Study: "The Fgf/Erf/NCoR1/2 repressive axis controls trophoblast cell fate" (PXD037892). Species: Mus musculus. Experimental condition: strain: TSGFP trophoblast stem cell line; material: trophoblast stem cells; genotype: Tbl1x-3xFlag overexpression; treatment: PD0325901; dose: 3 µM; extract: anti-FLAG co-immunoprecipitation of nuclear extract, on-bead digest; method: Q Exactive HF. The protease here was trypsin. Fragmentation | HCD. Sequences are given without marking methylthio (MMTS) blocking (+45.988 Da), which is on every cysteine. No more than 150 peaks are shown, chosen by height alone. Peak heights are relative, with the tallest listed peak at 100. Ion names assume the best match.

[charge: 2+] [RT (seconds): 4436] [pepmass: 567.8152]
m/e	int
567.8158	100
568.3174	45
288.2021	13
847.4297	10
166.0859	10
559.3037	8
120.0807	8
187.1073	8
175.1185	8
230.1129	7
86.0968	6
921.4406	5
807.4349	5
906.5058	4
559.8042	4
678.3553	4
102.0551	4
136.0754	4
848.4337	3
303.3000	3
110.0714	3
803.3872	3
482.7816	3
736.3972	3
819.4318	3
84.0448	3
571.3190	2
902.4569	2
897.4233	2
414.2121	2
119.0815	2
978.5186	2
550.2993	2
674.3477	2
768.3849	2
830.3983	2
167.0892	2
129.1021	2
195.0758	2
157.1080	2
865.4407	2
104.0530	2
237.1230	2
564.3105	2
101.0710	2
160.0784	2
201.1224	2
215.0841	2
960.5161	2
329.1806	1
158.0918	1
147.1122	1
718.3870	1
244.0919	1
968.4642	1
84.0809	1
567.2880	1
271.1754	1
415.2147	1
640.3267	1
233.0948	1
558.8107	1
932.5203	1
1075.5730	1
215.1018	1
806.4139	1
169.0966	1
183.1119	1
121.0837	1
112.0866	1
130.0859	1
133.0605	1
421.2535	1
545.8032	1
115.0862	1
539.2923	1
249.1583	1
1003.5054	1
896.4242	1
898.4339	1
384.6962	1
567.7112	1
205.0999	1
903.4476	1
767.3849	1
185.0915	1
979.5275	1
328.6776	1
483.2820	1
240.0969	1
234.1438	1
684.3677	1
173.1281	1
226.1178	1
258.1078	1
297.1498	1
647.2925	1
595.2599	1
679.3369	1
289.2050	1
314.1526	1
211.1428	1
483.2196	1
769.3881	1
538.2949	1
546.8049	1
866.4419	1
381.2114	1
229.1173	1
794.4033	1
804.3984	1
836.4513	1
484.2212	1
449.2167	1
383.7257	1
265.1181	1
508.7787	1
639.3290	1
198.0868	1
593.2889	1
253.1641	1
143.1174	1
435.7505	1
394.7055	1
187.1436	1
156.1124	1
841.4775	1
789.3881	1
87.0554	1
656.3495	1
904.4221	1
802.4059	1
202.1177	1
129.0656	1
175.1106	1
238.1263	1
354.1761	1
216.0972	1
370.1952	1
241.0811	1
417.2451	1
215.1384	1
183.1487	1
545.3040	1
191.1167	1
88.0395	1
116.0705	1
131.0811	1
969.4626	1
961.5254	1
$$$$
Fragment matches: 175.1185 y1; 288.2021 y2; 417.2451 y3; 564.3105 y4; 794.4033 y6; 865.4407 y7; 978.5186 y8; 571.3190 b5; 718.3870 b6; 847.4297 b7; 960.5161 b8; 157.1080 y1-H2O; 158.0918 y1-NH3; 271.1754 y2-NH3; 253.1641 b2-NH3; 830.3983 b7-NH3; 819.4318 a7; 932.5203 a8; 558.8107 precursor-H2O 2+; 559.3037 precursor-NH3 2+; 567.8158 precursor 2+; 415.2147 internal-LATE; 84.0448 immonium E-H2O; 86.0968 immonium L/I; 102.0551 immonium E; 112.0866 immonium R-NH3; 120.0807 immonium F; 121.0837 immonium F isotope; 289.2050 y2 isotope; 559.8042 precursor-NH3 2+ isotope; 568.3174 precursor 2+ isotope; 848.4337 b7 isotope; 866.4419 y7 isotope; 961.5254 b8 isotope; 979.5275 y8 isotope
Candidates:
1. RLATEFELR 0.99
Calculated monoisotopic mass: 1133.6193 Da; Precursor mass error: -3.0 ppm; Explained intensity: 62%; Cleavages seen: 7 of 8; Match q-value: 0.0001; Source protein: CCR4-NOT transcription complex subunit 1 (Cnot1, Q6ZQ08); Species: Mus musculus; Stretches of unproven order: T4-E5